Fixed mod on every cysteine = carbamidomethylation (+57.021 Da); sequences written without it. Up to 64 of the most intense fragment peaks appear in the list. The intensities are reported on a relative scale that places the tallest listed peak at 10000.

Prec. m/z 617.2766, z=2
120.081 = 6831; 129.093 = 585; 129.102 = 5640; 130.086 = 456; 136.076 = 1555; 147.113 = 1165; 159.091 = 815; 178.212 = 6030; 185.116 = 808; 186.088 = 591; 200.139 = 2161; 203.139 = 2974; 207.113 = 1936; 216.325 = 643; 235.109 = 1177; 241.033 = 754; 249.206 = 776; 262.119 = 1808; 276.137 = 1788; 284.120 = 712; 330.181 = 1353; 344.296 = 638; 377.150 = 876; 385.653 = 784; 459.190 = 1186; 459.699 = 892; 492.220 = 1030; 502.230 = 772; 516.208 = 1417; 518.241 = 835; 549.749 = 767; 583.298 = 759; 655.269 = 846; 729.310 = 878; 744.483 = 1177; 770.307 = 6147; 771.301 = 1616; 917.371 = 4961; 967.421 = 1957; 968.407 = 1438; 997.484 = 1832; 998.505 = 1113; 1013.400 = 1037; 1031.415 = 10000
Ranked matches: {"M(ox)KESYDFNLA": 0.99}
Molecular formula: C54H80N12O19S | Calculated monoisotopic mass: 1232.5383 Da | Mass error: +0.2 ppm | Explained intensity: 53% | Bonds covered: 6 of 9 | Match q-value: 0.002 | Order taken from the database: M1-K2, E3-S4, L9-A10
Fragment annotation: 1031.42: b8; 120.08: imm F; 770.31: b6; 917.37: b7; 203.14: y2; 967.42: b8-64; 262.12: int(FN); 276.14: b2; 136.08: imm Y; 516.21: b8^2; 459.19: b7^2; 1013.40: b8-18; 492.22: b4; 655.27: b5; 385.65: b6^2

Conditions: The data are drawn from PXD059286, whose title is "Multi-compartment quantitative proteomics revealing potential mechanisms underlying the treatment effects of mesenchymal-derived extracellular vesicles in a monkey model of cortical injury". The sample comes from Macaca mulatta. The digesting enzyme was trypsin. Run on Orbitrap Fusion Lumos, fragmented with HCD.